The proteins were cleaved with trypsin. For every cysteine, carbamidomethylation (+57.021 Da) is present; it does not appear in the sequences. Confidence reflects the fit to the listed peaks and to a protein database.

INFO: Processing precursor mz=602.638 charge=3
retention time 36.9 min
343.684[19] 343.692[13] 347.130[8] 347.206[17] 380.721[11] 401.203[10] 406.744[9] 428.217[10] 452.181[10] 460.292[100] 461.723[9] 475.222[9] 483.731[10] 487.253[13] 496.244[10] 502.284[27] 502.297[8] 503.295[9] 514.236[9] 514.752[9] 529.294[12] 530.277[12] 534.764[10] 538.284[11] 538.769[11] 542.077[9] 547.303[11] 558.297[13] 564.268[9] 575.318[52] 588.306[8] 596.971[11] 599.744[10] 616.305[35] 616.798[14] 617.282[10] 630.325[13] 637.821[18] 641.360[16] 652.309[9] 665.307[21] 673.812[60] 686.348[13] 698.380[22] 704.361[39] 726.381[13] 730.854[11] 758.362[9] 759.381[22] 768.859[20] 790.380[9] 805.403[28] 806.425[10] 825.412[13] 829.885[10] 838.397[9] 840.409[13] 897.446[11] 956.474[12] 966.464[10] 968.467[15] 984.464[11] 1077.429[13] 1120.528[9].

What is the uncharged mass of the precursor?
First m/z − 1.00728, then × 3: 1804.892 Da.

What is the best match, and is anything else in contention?
LRMERGNGSTEDLTAR, probability 0.99

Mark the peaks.
343.68 y6-H2O 2+ | 343.69 b5 2+ | 347.21 y3 | 401.20 internal DLTA | 460.29 y4 | 502.28 a4 | 530.28 b4 | 558.30 y5-NH3 | 575.32 y5 | 596.97 precursor-NH3 3+ | 616.31 b11 2+ | 665.31 b12-NH3 2+ | 673.81 b12 2+ | 686.35 y6-H2O | 704.36 y6 | 726.38 b6-NH3 | 768.86 y14 2+ | 805.40 y7 | 838.40 y15-NH3 2+ | 840.41 b7-NH3 | 897.45 b8-NH3 | 984.46 b9-NH3 | 1120.53 y11

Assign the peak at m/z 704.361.
The annotation at m/z 704.361 is y6, which stands for the last 6 residues (EDLTAR), charge 1+.

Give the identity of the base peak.
The peak at m/z 460.292 is assigned to y4, which represents the last 4 residues (LTAR), charge 1+.